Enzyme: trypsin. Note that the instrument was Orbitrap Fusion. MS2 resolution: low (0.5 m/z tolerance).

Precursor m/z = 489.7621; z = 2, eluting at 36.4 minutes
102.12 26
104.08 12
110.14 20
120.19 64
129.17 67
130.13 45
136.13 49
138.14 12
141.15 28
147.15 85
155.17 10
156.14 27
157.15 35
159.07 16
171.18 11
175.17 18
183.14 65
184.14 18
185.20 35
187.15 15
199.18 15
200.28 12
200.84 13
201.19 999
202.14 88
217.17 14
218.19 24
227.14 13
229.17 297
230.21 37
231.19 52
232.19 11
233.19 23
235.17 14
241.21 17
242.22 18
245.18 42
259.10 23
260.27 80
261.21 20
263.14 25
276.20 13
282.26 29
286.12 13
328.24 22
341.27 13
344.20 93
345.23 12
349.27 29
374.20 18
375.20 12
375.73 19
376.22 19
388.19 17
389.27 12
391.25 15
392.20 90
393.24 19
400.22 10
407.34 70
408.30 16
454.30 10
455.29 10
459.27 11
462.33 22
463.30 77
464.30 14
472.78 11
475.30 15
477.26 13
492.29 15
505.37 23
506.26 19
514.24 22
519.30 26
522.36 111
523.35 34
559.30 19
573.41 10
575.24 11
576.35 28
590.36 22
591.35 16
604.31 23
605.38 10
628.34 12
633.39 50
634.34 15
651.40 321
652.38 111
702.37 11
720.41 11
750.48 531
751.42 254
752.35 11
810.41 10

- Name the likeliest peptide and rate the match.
  DLVEDFIK
Chance of being right: 99%
Alternative assignments: none

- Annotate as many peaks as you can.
  147.15: y_1; 260.27: y_2; 407.34: y_3; 522.36: y_4; 651.40: y_5; 750.48: y_6; 229.17: b_2; 328.24: b_3; 129.17: y_1-H2O; 505.37: y_4-NH3; 633.39: y_5-H2O; 201.19: a_2; 120.19: Imm-F; 408.30: y_3 isotope; 523.35: y_4 isotope; 652.38: y_5 isotope; 751.42: y_6 isotope

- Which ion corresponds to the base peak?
  The signal at m/z 201.19 corresponds to a_2, namely the first 2 residues (DL), charge 1+, minus CO.